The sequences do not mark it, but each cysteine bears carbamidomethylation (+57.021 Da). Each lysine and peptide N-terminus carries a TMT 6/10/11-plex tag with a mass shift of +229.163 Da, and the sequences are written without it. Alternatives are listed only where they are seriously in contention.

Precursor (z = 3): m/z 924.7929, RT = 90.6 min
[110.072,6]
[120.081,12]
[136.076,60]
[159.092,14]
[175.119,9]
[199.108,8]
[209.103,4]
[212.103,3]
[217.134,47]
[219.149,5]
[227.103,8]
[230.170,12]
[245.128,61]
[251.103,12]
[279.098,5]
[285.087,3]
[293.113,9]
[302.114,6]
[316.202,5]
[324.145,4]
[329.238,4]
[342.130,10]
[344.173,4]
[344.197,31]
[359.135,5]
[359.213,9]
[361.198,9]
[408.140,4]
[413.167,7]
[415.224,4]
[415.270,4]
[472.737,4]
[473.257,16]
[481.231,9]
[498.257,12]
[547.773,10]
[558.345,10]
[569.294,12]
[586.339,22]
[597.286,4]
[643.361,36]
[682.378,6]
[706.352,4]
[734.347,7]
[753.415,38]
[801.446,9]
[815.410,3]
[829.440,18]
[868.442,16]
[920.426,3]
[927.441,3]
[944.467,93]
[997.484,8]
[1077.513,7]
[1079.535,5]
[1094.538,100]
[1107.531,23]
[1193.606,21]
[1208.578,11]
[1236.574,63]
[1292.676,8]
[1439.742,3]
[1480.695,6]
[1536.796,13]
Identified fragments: 110.072 immonium H; 120.081 immonium F; 136.076 immonium Y; 159.092 immonium W; 175.119 y1; 199.108 int. EP-CO; 209.103 int. AH; 217.134 int. PF-CO; 227.103 int. EP; 230.170 intact tag; 245.128 int. PF; 251.103 int. DY-CO; 279.098 int. DY; 293.113 int. YE; 302.114 int. WD; 324.145 int. HW; 342.130 int. PED; 344.173 y2-NH3; 344.197 int. PFV; 359.135 int. GWD; 359.213 b1; 361.198 y2; 408.140 int. DYE; 413.167 int. PEDA; 473.257 b2; 481.231 y3-NH3; 498.257 y3; 547.773 y9^2+; 558.345 a3; 569.294 y4; 586.339 b3; 597.286 int. PEDALA; 643.361 b4; 682.378 y5; 753.415 y6; 801.446 a5; 829.440 b5; 868.442 y7; 927.441 b6-NH3; 944.467 b6; 997.484 y8; 1077.513 y9-NH3; 1079.535 a7; 1094.538 y9; 1107.531 b7; 1193.606 y10; 1208.578 a8; 1236.574 b8; 1292.676 y11; 1439.742 y12; 1480.695 b10; 1536.796 y13
Plausible peptides:
1) ENLGWDYEPFVVPEDALAHWR - 0.99
PTMs: only the fixed ones
Formula: C127[13C]4H183N30[15N]O36
Monoisotopic mass: 2771.3547 Da
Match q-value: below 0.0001
Neutral mass: 2771.357 Da

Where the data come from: Species sampled: Synechococcus elongatus PCC 7942 = FACHB-805. Protein pellets digested with trypsin in ammonium bicarbonate/trifluoroethanol after TCEP/iodoacetamide; C18 StageTip cleanup; TMT labelling, pooled, SepPak cleanup; nanoLC C18 125 min gradient; Q Exactive HF-X, top-10 HCD. Sample conditions: strain: PCC 7942. Protease used: trypsin.